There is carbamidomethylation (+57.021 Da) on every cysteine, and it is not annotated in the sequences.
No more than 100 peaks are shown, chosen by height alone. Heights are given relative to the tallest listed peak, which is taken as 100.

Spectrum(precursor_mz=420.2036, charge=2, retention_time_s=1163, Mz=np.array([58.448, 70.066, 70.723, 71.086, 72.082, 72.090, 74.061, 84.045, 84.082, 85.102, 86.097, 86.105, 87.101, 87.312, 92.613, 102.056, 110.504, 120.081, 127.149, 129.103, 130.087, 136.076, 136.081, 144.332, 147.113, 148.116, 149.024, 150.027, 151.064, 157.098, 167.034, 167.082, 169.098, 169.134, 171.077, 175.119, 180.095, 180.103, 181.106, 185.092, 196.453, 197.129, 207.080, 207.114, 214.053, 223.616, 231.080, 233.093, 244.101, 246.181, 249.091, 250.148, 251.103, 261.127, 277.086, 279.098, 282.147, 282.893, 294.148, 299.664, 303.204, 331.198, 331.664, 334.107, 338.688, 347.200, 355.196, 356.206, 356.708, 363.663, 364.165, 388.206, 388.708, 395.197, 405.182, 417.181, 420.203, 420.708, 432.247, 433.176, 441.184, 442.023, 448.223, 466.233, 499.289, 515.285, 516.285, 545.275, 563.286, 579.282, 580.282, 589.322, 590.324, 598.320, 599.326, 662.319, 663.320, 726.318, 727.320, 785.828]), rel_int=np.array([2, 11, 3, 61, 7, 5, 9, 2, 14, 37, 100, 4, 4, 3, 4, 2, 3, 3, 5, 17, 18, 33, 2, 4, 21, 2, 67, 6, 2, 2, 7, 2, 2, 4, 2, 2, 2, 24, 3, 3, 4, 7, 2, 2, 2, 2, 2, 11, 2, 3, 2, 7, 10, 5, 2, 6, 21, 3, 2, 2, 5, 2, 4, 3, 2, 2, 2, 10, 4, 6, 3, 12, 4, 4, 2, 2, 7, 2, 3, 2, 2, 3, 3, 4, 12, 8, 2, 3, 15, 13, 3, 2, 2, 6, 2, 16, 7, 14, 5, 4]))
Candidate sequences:
1) LM[Oxidation]M[Oxidation]EGVK | secure, 99%
Modified residues: oxidation on M2 and oxidation on M3 | Error: -0.3 ppm | Explained intensity: 40% | Backbone bonds with an ion: 6 of 6 | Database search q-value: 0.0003 | Precursor neutral mass: 838.393 Da
Ion assignments:
  147.11 y1
  246.18 y2
  303.20 y3
  432.25 y4
  579.28 y5
  726.32 y6
  363.66 y6++
  261.13 b2
  129.10 y1-H2O
  130.09 y1-NH3
  515.29 y5-CH4SO
  662.32 y6-CH4SO
  331.66 y6-CH4SO++
  197.13 b2-CH4SO
  388.21 precursor-CH4SO++
  420.20 precursor++
  334.11 int M[Oxidation]EG
  433.18 int M[Oxidation]EGV
  72.08 V immonium
  84.05 E-H2O immonium
  84.08 K-NH3 immonium
  86.10 L/I immonium
  102.06 E immonium
  87.10 L/I immonium isotope
  148.12 y1 isotope
  364.17 y6++ isotope
  388.71 precursor-CH4SO++ isotope
  420.71 precursor++ isotope
  516.29 y5-CH4SO isotope
  580.28 y5 isotope
  663.32 y6-CH4SO isotope
  727.32 y6 isotope

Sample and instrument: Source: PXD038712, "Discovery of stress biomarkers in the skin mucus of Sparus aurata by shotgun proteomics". The sample under study is from Sparus aurata. Sample details: material: skin mucus; treatment: hypoxia. The proteins underwent trypsin digestion. Acquisition was done on Q Exactive.